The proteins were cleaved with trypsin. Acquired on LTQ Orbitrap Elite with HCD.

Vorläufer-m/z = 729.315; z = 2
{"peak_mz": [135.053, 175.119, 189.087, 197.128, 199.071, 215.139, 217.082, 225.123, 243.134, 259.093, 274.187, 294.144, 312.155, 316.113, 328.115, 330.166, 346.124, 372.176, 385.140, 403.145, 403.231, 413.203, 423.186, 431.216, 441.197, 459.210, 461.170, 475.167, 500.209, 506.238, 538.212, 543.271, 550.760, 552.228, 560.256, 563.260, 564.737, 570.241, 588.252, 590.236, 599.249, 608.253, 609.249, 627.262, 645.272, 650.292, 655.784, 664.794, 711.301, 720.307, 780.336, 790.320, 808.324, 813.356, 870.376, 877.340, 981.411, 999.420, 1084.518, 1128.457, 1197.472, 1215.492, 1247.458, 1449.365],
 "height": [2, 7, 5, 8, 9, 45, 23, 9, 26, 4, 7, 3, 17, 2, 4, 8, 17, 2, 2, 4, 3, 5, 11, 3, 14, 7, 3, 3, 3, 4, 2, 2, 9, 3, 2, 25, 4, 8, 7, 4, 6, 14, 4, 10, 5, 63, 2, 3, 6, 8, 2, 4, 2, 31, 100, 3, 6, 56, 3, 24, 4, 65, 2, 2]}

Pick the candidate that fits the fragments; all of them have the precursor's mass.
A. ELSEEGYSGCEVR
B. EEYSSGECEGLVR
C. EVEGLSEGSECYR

Answer: A

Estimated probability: 0.99
Matched peaks:
y1 +R: 175.119
y2 +V: 274.187
y3 +E: 403.231
y4 +C: 506.238
y5 +G: 563.260
y6 +S: 650.292
y7 +Y: 813.356
y8 +G: 870.376
y9 +E: 999.420
y9²⁺: 500.209
y10 +E: 1128.457
y10²⁺: 564.737
y11 +S: 1215.492
y11²⁺: 608.253
y12²⁺ +L: 664.794
b2 +EL: 243.134
b3 +S: 330.166
b4 +E: 459.210
b5 +E: 588.252
b6 +G: 645.272
y9-H2O: 981.411
y11-H2O: 1197.472
y11-H2O²⁺: 599.249
y12-H2O²⁺: 655.784
b2-H2O: 225.123
b3-H2O: 312.155
b4-H2O: 441.197
b5-H2O: 570.241
b6-H2O: 627.262
b7-H2O: 790.320
a2: 215.139
a4: 431.216
a5: 560.256
parent-H2O²⁺: 720.307
SE-CO internal: 189.087
SE-H2O internal: 199.071
SE internal: 217.082
EE internal: 259.093
EEG internal: 316.113
SEE-H2O internal: 328.115
SEE internal: 346.124
SEEG internal: 403.145